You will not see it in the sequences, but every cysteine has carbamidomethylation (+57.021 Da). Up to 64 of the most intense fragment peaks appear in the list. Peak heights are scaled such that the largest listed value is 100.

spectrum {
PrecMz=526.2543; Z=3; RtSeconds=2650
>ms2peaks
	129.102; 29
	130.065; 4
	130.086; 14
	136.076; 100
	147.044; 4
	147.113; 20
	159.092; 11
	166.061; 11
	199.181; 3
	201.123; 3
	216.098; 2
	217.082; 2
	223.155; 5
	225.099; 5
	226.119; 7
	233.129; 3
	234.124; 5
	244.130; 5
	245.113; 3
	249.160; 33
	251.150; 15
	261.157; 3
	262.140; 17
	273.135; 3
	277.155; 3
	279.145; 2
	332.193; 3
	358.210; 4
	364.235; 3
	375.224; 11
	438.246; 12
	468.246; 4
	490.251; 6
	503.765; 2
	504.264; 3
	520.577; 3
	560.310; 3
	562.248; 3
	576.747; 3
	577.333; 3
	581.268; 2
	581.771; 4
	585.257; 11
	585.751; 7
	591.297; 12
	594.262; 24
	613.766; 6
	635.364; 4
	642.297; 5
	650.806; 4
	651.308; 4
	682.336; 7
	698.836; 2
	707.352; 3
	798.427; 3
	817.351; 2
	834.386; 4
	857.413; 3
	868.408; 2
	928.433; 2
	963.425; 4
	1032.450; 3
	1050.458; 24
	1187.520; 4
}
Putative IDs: {"YIIHSENETDLDK": 0.99}
PTMs: none
Theoretical neutral mass: 1575.7417 Da
Backbone bonds with an ion: 12 of 12
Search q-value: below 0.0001
Protein match: Uncharacterized protein LOC113507617 (LOC113507617, A0A7E5X1D7)
Protein positions: 951-963
Observed mass: 1575.741 Da
Fragment annotation: 129.102 [y1-H2O]; 130.086 [y1-NH3]; 136.076 [immonium Y]; 147.113 [y1]; 217.082 [int. SE]; 223.155 [int. IH-CO]; 225.099 [int. HS]; 244.130 [y2-H2O]; 245.113 [y2-NH3]; 249.160 [a2]; 251.150 [int. IH]; 262.140 [y2]; 277.155 [b2]; 364.235 [int. IIH]; 375.224 [y3]; 490.251 [y4]; 520.577 [precursor-NH3^3+]; 585.257 [y10-H2O^2+]; 585.751 [y10-NH3^2+]; 591.297 [y5]; 594.262 [y10^2+]; 642.297 [y11-NH3^2+]; 650.806 [y11^2+]; 651.308 [y11^2+ 13C]; 698.836 [y12-NH3^2+]; 707.352 [y12^2+]; 817.351 [y7-NH3]; 834.386 [y7]; 857.413 [b7]; 963.425 [y8]; 1032.450 [y9-H2O]; 1050.458 [y9]; 1187.520 [y10]

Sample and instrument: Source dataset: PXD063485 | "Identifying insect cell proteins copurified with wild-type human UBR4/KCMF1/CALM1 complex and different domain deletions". The analysed material came from Trichoplusia ni. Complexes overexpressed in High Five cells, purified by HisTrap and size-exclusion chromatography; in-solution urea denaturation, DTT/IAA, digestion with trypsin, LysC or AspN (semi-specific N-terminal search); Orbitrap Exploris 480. Sample details: strain: High Five cells; material: purified recombinant human UBR4/KCMF1/CALM1 complex with copurified insect proteins; extract: HisTrap affinity and size-exclusion purification. Proteins were subjected to digestion with trypsin. For these measurements the instrument was Orbitrap Exploris 480 and fragmentation was done by HCD.